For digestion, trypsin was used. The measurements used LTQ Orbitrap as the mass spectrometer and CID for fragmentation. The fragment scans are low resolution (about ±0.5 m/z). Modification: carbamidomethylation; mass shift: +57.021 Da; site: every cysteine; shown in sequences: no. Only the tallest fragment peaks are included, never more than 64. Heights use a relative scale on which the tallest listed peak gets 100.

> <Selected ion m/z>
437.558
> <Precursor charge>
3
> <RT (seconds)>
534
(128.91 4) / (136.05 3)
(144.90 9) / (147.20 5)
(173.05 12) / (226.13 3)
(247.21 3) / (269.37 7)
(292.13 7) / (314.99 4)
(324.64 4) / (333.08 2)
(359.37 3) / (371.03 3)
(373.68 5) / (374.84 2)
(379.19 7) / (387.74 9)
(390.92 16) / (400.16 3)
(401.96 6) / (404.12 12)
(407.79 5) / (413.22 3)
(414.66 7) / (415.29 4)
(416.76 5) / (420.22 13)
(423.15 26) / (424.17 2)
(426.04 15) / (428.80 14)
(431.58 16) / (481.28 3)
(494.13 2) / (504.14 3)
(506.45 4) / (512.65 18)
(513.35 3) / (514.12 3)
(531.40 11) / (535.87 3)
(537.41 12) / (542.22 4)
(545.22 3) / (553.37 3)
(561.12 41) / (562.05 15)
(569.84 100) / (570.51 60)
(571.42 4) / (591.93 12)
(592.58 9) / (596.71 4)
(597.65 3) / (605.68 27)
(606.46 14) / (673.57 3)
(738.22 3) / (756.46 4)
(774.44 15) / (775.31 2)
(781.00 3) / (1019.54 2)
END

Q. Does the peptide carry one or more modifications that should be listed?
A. The answer is no.

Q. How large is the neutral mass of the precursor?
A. 1309.652 Da. Working: subtract the proton mass 1.00728 from the m/z, then multiply by 3.

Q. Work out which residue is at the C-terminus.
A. K (lysine).

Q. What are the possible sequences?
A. TADKDNEVYKK
Confidence: high, 99%
Alternative assignments: none found

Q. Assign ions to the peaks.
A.
ion	m/z
y_9++	569.84
y_9-H2O++	561.12
y_10++	605.68
y_8++	512.65
y_6++	390.92
b_7	774.44
y_3-H2O	420.22
y_10+++	404.12
y_4	537.41
b_2	173.05
b_5	531.40
b_7++	387.74
y_1	147.20
imm. Y	136.05
b_5-H2O	513.35
b_7 iso1	775.31

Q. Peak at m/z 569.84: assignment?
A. The ion y_9++ gives the peak at m/z 569.84; it corresponds to the last 9 residues (DKDNEVYKK), charge 2+.

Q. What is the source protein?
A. D-methionine-binding lipoprotein MetQ (metQ, A0A136WEB0, Anaerotignum neopropionicum), residues 254 to 264.

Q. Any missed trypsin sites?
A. 2 found, after K4 and K10.